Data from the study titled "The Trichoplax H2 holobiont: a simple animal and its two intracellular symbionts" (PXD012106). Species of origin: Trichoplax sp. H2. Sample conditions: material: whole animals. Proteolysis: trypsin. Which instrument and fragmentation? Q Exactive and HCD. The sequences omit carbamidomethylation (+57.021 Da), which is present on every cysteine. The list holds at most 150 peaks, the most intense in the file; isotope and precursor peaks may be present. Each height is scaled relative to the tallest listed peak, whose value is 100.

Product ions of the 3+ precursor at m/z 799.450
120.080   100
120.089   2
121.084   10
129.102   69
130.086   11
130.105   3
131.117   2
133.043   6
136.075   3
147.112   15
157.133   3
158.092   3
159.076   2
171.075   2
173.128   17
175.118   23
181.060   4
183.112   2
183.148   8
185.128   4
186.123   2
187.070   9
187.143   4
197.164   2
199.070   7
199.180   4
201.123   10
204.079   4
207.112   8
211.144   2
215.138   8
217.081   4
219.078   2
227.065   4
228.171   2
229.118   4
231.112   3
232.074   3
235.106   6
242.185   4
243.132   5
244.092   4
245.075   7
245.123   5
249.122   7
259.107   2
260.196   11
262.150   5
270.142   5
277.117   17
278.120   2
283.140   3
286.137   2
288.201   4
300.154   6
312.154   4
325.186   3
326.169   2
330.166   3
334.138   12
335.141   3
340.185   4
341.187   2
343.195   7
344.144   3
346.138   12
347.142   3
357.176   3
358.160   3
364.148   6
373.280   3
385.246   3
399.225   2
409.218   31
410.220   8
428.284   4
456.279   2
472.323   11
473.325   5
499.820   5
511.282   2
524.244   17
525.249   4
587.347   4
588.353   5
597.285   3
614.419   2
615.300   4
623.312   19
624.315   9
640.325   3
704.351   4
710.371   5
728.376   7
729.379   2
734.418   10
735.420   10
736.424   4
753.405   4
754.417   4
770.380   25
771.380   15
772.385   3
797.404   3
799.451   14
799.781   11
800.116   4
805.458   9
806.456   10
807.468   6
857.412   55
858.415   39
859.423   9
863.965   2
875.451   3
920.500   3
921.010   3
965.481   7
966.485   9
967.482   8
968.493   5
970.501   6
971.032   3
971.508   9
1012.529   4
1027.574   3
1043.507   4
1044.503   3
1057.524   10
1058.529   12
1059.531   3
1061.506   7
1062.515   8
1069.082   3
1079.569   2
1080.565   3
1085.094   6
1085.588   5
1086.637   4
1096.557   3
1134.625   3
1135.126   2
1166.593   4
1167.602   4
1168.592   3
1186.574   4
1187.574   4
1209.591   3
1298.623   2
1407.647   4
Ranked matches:
1. KVDITINEIEQDLRDGLALIK, probable
Elemental formula: C105H182N28O35
Calculated mass: 2395.3322 Da
Explained intensity: 20%
Precursor neutral mass: 2395.328 Da
Peaks accounted for: y1-H2O (129.10) | y1 (147.11) | prec+++ (799.45) | y2 (260.20) | prec+++ M+1 (799.78) | y1-NH3 (130.09) | b3 (343.20) | y19++ (1085.09) | y19++ M+1 (1085.59) | y9++ (499.82) | a4 (428.28) | y2-H2O (242.19) | y3++ (187.14) | b18++ (1012.53) | prec+++ M+2 (800.12) | y3 (373.28) | y16++ (920.50) | y17++ (971.03) | y1-H2O M+1 (130.11) | y18++ (1027.57) | b19++ (1069.08) | y16++ M+1 (921.01) | y20++ (1134.63) | b3-H2O (325.19) | y6 (614.42) | b2 (228.17) | b3-NH3 (326.17) | b2-NH3 (211.14) | b4 (456.28) | y15++ (863.97) | y20++ M+1 (1135.13)
Probable co-eluting peptide: EDLKEIFGEFESISFVDFSR [z=3] - y1 (175.12) | b2 (245.08) | y2 (262.15) | b3 (358.16) | y3 (409.22) | y4 (524.24) | b5 (615.30) | y5 (623.31) | b6 (728.38) | y6 (770.38) | y7 (857.41) | b7 (875.45) | y8 (970.50) | y9 (1057.52) | b9 (1061.51) | y10 (1186.57)